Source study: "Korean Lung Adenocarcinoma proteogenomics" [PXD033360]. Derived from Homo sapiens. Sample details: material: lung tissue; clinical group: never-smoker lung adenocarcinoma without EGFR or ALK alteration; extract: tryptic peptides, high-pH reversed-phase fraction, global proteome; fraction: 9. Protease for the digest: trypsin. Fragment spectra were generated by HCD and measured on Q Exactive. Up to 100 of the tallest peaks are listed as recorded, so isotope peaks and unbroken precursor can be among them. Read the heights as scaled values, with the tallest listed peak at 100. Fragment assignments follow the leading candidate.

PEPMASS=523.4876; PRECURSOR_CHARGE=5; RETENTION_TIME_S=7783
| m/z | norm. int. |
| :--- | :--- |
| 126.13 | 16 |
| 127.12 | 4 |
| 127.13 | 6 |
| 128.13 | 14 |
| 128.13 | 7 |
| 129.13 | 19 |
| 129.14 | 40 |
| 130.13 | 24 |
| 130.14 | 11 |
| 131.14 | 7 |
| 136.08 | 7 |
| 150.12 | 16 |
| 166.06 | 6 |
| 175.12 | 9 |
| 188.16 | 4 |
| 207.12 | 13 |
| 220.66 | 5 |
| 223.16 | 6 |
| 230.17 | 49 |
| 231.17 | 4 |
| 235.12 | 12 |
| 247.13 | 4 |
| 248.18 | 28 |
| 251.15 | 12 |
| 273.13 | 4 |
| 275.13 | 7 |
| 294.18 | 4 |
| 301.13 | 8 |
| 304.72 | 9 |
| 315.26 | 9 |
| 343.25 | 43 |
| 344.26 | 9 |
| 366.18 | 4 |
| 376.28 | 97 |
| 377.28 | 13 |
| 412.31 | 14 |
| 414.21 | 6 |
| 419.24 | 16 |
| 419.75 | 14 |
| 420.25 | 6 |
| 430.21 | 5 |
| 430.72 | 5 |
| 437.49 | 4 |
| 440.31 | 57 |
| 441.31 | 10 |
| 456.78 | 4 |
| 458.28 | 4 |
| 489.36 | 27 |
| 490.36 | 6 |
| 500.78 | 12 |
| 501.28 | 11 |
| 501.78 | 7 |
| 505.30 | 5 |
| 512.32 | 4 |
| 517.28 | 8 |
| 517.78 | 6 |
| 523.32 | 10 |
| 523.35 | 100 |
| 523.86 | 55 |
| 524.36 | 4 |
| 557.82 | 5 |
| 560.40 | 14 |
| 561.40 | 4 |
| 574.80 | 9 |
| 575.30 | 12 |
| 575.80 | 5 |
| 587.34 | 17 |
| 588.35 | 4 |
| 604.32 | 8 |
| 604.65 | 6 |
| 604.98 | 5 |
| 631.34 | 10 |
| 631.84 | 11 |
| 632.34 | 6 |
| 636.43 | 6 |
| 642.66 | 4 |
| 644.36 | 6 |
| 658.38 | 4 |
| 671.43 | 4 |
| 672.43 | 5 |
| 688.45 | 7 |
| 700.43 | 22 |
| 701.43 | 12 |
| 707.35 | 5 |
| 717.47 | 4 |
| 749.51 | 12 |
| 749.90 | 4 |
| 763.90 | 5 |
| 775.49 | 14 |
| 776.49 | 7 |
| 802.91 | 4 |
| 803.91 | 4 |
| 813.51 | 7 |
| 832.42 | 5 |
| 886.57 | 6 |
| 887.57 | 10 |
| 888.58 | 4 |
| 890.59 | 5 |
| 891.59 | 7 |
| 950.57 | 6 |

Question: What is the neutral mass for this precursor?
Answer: Mass (neutral) 2612.402 Da, computed as (m/z − 1.00728) × 5.

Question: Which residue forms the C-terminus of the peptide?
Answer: K, that is, lysine.

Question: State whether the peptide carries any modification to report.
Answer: Yes, the following: a TMT 6/10/11-plex tag on the N-terminus, oxidation on M3, carbamidomethylation on C11 and a TMT 6/10/11-plex tag on K18.

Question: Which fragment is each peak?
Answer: 376.28 [y(1) +K[TMT6plex]] | 489.36 [y(2) +L] | 560.40 [y(3) +A] | 688.45 [y(4) +Q] | 775.49 [y(5) +S] | 456.78 [y(6)++ +H] | 505.30 [y(7)++ +P] | 707.35 [y(10)++ +DEC[Carbamidomethyl]] | 763.90 [y(11)++ +L] | 832.42 [y(12)++ +H] | 440.31 [b(2) +[TMT6plex]-PL] | 587.34 [b(3) +M[Oxidation]] | 700.43 [b(4) +I] | 813.51 [b(5) +I] | 950.57 [b(6) +H] | 658.38 [b(9)++ +HLD] | 802.91 [b(11)++ +EC[Carbamidomethyl]] | 642.66 [b(14)+++ +PHS] | 671.43 [y(4)-NH3] | 636.43 [b(4)-CH4SO] | 749.51 [b(5)-CH4SO] | 886.57 [b(6)-CH4SO] | 412.31 [a(2)] | 672.43 [a(4)] | 366.18 [HLD internal] | 230.17 [intact tag] | 126.13 [reporter] | 127.12 [reporter] | 127.13 [reporter] | 128.13 [reporter] | 128.13 [reporter] | 129.13 [reporter] | 129.14 [reporter] | 130.13 [reporter] | 130.14 [reporter] | 131.14 [reporter] | 231.17 [intact tag M+1] | 377.28 [y(1) M+1] | 441.31 [b(2) M+1] | 490.36 [y(2) M+1] | 561.40 [y(3) M+1] | 588.35 [b(3) M+1] | 701.43 [b(4) M+1] | 776.49 [y(5) M+1]

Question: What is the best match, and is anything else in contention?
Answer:
#1 [TMT6plex]-PLM[Oxidation]IIHHLDEC[Carbamidomethyl]PHSQALK[TMT6plex] (0.98)

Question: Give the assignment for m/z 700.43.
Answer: m/z: 700.43 | Ion: b(4) | Description: the first 4 residues (PLMI), charge 1+